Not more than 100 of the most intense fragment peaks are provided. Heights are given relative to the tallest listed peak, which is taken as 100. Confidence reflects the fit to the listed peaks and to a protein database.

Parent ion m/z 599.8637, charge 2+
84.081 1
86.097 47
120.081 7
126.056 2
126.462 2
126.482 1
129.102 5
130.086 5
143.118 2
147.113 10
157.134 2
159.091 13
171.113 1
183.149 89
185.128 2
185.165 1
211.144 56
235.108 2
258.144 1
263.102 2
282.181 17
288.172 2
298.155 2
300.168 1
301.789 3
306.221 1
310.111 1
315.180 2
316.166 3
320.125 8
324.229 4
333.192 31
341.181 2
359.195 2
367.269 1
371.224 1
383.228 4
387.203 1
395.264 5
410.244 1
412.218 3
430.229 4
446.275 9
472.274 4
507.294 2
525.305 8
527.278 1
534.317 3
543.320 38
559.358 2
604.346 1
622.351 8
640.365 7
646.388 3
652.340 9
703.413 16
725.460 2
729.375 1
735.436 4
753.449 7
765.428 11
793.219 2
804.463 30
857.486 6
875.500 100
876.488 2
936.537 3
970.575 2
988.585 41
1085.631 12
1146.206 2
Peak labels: immonium K-NH3 (84.081); immonium L/I (86.097); y1-H2O (129.102); y1-NH3 (130.086); y1 (147.113); int. IA-CO (157.134); immonium W (159.091); a2 (183.149); int. IA (185.128); b2 (211.144); int. GSL (258.144); int. PIA (282.181); int. IW (300.168); b3-H2O (306.221); y2-H2O (315.180); y2-NH3 (316.166); b3 (324.229); y2 (333.192); a4 (367.269); int. PIAT (383.228); b4 (395.264); y3 (446.275); int. PIATGS (527.278); y10-H2O++ (534.317); y10++ (543.320); y4 (559.358); b7-H2O (622.351); b7 (640.365); y5 (646.388); y6 (703.413); b8-H2O (735.436); b8 (753.449); y7 (804.463); y8-H2O (857.486); y8 (875.500); y9-H2O (970.575); y9 (988.585); y10 (1085.631)
Sequences that fit: {"IPIATGSLIWK": "99%"}
Chemical formula: C58H95N13O14
Calculated mass: 1197.7121 Da
Intensity explained: 86%
Bonds covered: 10 of 10
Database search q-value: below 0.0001
Source protein: Uncharacterized protein (SMACR_04390, A0A8S8ZSW1)
Protein positions: 206-216
Organism: Sordaria macrospora

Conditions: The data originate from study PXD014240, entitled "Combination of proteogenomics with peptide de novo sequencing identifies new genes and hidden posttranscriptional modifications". Sample origin: Sordaria macrospora. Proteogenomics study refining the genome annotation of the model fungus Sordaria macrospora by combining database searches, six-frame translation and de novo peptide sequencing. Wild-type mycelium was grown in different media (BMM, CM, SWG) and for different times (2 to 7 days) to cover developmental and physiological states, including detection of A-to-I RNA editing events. The sample: strain: R19027 (wild type); genotype: wild type; genome: PRJNA391581; material: mycelium; time: 7 days; medium: BMM liquid medium; method: trypsin digestion, pH 8. Proteins were digested with trypsin.